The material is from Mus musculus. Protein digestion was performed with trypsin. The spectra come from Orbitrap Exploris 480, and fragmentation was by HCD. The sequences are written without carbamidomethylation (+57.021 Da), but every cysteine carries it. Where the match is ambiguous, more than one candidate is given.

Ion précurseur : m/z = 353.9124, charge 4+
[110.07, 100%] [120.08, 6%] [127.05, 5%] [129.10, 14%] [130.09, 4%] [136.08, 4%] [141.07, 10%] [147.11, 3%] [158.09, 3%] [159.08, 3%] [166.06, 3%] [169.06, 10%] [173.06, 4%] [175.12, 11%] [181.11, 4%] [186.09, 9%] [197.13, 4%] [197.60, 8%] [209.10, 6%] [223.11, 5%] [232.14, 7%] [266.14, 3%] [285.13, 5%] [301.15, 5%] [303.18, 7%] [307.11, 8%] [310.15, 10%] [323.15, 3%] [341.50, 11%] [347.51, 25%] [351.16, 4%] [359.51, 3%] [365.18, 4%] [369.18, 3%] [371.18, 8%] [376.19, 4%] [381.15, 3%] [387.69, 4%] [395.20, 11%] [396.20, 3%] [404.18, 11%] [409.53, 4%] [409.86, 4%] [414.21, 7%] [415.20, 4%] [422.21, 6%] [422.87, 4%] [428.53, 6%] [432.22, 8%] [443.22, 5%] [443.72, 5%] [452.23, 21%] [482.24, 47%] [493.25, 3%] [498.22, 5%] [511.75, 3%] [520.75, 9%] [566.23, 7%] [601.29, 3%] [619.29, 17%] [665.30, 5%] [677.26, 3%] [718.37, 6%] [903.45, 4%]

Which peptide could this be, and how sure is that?
EGDAHGQVHSYGR
P(correct): 99%

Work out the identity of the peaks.
110.07: imm. H
136.08: imm. Y
158.09: y1-NH3
159.08: a2
169.06: b2-H2O
173.06: int GD
175.12: y1
181.11: int AH-CO
186.09: int GQ
209.10: int AH
232.14: y2
301.15: y5-H2O++
310.15: y5++
323.15: int HGQ
347.51: y9+++
371.18: y10+++
381.15: int GDAH
395.20: y3
409.53: y11+++
415.20: y7-NH3++
428.53: y12+++
443.22: y8-H2O++
443.72: y8-NH3++
452.23: y8++
482.24: y4
511.75: y9-H2O++
520.75: y9++
601.29: y5-H2O
619.29: y5
677.26: b7-H2O
718.37: y6
903.45: y8